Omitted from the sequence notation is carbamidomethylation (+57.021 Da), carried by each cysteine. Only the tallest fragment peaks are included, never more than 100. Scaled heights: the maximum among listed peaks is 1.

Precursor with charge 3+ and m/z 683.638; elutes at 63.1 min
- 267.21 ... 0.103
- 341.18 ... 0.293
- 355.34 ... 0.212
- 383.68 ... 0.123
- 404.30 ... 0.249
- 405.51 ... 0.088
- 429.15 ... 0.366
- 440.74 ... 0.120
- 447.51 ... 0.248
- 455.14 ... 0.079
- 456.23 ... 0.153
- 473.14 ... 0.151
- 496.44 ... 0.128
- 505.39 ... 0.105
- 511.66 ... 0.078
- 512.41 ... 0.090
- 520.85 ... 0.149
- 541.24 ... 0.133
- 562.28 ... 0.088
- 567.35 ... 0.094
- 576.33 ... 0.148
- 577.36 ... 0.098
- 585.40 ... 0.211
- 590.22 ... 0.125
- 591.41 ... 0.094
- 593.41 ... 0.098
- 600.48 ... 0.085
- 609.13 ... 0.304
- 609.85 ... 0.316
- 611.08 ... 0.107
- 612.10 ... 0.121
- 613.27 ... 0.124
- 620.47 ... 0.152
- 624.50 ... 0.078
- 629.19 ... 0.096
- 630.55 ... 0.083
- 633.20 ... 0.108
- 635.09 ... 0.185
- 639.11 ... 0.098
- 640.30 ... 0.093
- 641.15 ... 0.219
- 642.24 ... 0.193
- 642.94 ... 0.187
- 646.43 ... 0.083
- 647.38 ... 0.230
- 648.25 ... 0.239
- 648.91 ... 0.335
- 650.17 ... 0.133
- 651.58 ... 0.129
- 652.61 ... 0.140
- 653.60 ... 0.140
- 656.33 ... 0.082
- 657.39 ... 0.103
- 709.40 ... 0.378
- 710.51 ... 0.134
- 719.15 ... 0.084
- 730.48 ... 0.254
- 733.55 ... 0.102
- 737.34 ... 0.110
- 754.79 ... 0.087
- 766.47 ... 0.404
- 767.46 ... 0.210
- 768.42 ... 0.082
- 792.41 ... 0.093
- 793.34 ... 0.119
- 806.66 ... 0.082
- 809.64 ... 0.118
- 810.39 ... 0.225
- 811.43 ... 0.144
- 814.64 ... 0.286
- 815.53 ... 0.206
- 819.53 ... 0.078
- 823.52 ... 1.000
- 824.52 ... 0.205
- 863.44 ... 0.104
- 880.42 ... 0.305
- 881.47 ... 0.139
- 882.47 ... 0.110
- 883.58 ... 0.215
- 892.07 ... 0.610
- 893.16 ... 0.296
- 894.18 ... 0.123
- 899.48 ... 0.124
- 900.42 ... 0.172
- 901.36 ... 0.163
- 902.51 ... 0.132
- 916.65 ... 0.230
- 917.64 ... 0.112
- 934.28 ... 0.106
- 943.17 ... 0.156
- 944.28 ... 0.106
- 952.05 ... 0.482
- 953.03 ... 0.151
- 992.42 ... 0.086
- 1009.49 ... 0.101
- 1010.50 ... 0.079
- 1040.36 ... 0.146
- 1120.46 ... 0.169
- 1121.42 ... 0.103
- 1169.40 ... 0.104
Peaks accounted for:
b2 267.21
y3 404.30
y8++ 440.74
b7++ 456.23
y9++ 505.39
b8-H2O++ 511.66
b8++ 520.85
b9++ 585.40
b4 590.22
y11++ 620.47
b5 647.38
y6 709.40
y6 iso1 710.51
y13++ 730.48
y7 766.47
y7 iso1 767.46
b6-H2O 792.41
b6 810.39
b6 iso1 811.43
b14++ or y14++ 823.52
y8 880.42
y8 iso1 881.47
y15++ 892.07
b15++ 916.65
b16++ 952.05
y9 1009.49
y9 iso1 1010.50
Putative peptide: (ac)-SHHWGYTEENGPAHWAK
Probability correct: 0.99
Molecular formula: C93H121N27O27
Monoisotopic mass: 2047.8925 Da
Matched intensity: 38%
Cleavages seen: 12 of 16
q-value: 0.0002
Order not fixed by the main ion series: S1-H2, H3-W4, P12-H14

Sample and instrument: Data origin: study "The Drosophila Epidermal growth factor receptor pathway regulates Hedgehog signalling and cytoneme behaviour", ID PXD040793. Source species: Drosophila melanogaster. The sample: material: whole larvae; genotype: act-Gal4, Gal80ts > UAS-Ihog-RFP; treatment: RFP-Trap pull-down of Ihog-RFP; time: 18 h transgene expression; extract: RFP-Trap immunoprecipitate. Proteins were digested with trypsin. Data were collected with CID fragmentation on LTQ Orbitrap Velos. Fragment tolerance: 0.5 m/z.